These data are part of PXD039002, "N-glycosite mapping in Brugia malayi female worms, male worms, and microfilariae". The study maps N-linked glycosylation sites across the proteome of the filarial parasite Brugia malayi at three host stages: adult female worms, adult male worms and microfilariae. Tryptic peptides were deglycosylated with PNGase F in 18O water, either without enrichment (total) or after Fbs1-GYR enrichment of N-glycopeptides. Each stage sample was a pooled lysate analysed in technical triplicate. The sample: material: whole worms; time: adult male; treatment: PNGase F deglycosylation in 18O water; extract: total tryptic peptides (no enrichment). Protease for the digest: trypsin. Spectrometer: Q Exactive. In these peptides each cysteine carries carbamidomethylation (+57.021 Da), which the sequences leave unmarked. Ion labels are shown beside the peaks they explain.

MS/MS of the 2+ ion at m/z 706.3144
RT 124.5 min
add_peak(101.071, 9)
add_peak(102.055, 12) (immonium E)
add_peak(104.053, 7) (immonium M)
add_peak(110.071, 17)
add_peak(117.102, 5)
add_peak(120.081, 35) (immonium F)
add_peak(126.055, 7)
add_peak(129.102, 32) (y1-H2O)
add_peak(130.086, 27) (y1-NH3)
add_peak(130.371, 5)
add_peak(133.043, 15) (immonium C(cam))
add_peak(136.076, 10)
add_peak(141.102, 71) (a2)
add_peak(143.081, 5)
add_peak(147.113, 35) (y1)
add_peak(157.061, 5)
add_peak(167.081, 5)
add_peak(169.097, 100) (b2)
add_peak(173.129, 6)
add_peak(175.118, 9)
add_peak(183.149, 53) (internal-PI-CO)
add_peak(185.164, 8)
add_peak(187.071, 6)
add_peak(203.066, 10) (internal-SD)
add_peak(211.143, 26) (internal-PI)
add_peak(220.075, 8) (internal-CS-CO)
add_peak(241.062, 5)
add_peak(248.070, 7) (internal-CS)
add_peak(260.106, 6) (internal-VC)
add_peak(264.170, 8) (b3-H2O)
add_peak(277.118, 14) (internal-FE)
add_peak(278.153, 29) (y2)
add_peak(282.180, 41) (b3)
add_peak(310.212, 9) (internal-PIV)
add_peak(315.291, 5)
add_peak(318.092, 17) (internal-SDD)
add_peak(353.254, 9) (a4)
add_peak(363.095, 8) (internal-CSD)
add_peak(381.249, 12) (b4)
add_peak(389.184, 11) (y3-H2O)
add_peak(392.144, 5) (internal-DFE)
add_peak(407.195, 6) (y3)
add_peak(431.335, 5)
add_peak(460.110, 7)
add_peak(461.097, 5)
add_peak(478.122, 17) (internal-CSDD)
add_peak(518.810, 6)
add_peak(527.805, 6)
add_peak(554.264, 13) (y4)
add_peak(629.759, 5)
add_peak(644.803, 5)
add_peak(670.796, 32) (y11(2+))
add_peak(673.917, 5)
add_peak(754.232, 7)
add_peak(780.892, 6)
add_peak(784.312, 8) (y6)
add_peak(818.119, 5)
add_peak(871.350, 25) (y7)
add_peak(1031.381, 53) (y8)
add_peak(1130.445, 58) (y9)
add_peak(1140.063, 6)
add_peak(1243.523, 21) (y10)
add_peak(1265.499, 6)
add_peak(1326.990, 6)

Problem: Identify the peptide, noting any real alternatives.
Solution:
#1 APIVCSDDFEMK (prob. 99%)

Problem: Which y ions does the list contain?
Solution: y1, y2, y3, y4, y6, y7, y8, y9, y10 and y11.

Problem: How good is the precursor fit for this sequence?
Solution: From the calculated m/z, 706.3152, an error of -1.2 ppm follows.

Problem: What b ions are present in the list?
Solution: b2, b3 and b4.